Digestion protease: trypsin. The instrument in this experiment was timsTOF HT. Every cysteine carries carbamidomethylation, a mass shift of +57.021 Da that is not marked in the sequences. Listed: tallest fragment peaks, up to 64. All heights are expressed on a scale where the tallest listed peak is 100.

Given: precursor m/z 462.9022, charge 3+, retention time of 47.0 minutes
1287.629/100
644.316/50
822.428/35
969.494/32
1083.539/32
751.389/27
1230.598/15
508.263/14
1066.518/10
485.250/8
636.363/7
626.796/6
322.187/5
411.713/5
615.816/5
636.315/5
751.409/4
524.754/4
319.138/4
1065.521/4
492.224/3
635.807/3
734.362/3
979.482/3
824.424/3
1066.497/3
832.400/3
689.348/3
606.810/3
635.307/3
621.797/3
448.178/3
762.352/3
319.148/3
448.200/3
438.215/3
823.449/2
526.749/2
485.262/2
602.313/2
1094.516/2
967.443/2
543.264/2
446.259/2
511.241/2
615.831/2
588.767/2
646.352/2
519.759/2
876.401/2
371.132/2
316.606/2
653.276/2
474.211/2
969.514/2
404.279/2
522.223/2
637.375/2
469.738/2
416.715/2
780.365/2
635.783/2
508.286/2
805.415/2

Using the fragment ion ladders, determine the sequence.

The neutral mass is 1385.685 Da for the 3+ precursor at m/z 462.9022.

y series read C-terminus first; origin at water plus a proton (19.018):
y2 322.187: +303.169 = a mass that would fit F + R
y3 508.263: +186.076 = W
y4 636.363: +128.100 = K
y5 751.389: +115.026 = D
y6 822.428: +71.039 = A
y7 969.494: +147.066 = F
y8 1083.539: +114.045 = N
y9 1230.598: +147.059 = F
y10 1287.629: +57.031 = G
MH+ - last y ion: 99.06 = V

In the b series, reading runs from the N-terminus and begins at a proton (1.007):
b? 636.315: +635.308 = residues left unassigned
b? 1065.521: +429.206 = residues left unassigned
How far from the last b ion to MH+ minus water? 303.16 = a mass that would fit F + R

These steps get as far as VGFNFADKW[gap 303.169], leaving the gaps open.

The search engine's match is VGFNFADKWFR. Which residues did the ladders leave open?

FR weighs 303.170, for the gap of 303.169.
Calculated mass 1385.688 Da; observed 1385.685 Da.

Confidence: confident
Peak annotations:
- 1287.63: y10
- 644.32: y10^2+
- 822.43: y6
- 969.49: y7
- 1083.54: y8
- 751.39: y5
- 1230.60: y9
- 508.26: y3
- 1066.52: y8-NH3
- 485.25: y7^2+
- 636.36: y4
- 322.19: y2
- 411.71: y6^2+
- 636.32: b6
- 524.75: b9-NH3^2+
- 319.14: internal GFN
- 1065.52: b9
- 635.81: y10-NH3^2+
- 734.36: y5-NH3
- 635.31: y10-H2O^2+